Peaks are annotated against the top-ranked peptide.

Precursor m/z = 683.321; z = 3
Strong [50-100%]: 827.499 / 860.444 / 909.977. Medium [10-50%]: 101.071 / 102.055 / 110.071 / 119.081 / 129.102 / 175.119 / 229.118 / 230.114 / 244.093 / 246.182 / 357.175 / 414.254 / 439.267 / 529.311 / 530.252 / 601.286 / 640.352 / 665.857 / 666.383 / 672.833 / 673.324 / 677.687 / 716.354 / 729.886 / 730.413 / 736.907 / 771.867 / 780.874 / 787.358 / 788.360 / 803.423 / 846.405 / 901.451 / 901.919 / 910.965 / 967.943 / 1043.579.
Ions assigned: 246.182 (y2), 827.499 (y8), 414.254 (y8++), 1043.579 (y10), 672.833 (y13++), 716.354 (y14++), 780.874 (y15++), 846.405 (y16++), 967.943 (y18++), 229.118 (b2), 357.175 (b3), 129.102 (y1-H2O), 771.867 (y15-H2O++), 901.919 (y17-NH3++), 101.071 (imm. Q), 102.055 (imm. E)
Peptide: LDQMESGDESEPGGLKEVK
ID confidence: 99%
Mods: none | Monoisotopic mass: 2046.9416 Da | Share of listed intensity explained: 42% | Protein: DNA-directed RNA polymerase subunit beta (rpoB, B2UQY2) | Location: 1003-1021 | Neutral mass: 2046.941 Da

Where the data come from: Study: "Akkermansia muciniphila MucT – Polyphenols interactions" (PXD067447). Sampled organism(s): Akkermansia muciniphila ATCC BAA-835. The sample: strain: MucT (ATCC BAA-835); material: cells; medium: basal medium; treatment: vehicle control; time: 12 h. The sample was digested using trypsin. The peptide ions were fragmented by HCD; the mass spectrometer was Orbitrap Exploris 480.